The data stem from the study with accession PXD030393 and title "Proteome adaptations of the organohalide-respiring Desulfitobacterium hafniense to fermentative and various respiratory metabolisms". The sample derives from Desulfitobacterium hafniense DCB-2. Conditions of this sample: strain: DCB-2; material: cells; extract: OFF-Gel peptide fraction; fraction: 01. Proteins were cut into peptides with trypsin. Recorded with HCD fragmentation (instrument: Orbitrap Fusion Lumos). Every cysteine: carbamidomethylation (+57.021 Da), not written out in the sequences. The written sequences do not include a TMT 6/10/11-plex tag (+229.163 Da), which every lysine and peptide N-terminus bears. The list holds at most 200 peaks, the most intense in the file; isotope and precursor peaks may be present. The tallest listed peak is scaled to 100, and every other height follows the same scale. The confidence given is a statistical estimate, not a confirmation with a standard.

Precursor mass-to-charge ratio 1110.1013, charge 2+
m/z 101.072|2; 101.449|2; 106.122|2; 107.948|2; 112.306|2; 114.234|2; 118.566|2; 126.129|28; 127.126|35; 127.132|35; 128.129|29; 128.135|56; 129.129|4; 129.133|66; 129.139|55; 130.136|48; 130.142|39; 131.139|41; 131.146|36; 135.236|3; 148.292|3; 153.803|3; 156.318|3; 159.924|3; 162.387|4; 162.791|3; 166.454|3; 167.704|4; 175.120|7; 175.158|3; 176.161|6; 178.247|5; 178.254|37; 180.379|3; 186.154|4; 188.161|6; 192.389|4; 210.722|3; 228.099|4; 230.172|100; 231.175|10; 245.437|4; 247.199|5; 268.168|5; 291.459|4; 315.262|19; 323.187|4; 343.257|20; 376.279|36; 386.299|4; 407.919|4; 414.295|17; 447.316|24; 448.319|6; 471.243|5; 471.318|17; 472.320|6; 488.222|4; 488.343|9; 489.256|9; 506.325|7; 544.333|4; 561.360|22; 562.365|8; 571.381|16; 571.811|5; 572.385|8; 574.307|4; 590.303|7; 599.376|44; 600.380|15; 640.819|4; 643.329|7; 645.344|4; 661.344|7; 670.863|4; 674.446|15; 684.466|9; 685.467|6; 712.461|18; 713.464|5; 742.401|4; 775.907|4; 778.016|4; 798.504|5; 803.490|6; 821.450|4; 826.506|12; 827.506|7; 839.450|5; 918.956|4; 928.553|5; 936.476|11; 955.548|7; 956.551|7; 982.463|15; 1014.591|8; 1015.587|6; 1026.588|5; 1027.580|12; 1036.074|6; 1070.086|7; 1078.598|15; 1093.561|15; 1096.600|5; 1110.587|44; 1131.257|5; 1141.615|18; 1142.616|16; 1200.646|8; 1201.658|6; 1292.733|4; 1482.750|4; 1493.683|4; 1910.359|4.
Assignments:
  230.17 intact tag
  129.13 tag reporter
  128.14 tag reporter
  129.14 tag reporter
  130.14 tag reporter
  599.38 b4
  131.14 tag reporter
  130.14 tag reporter
  131.15 tag reporter
  376.28 y1
  127.13 tag reporter
  127.13 tag reporter
  128.13 tag reporter
  126.13 tag reporter
  447.32 y2
  561.36 y3
  343.26 b1
  315.26 a1
  712.46 b5
  1141.62 b9
  414.30 b2
  471.32 b3
  1142.62 b9+i
  571.38 a4
  674.45 y4
  600.38 b4+i
  826.51 b6
  231.18 intact tag+i
  684.47 a5
  562.37 y3+i
  572.39 a4+i
  1014.59 y7-CH4SO
  1200.65 y9-CH4SO
  955.55 b7
  827.51 b6+i
  956.55 b7+i
  1201.66 y9-CH4SO+i
  803.49 y5
  472.32 b3+i
  685.47 a5+i
  448.32 y2+i
  1015.59 y7-CH4SO+i
  713.46 b5+i
  1026.59 b8
  129.13 tag reporter
  544.33 y3-NH3
  386.30 a2
  101.07 imm. Q
ID: LAGQINEADM[Oxidation]QELNAK
Match confidence: secure, 99%
Mods: oxidation on M10
Chemical formula: C88[13C]8H161N23[15N]2O32S
Precursor error: +9.5 ppm
Intensity explained: 71%
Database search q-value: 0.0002
Organism: Desulfitobacterium hafniense
Observed mass: 2218.188 Da
Order not shown by the fragments: M10-Q11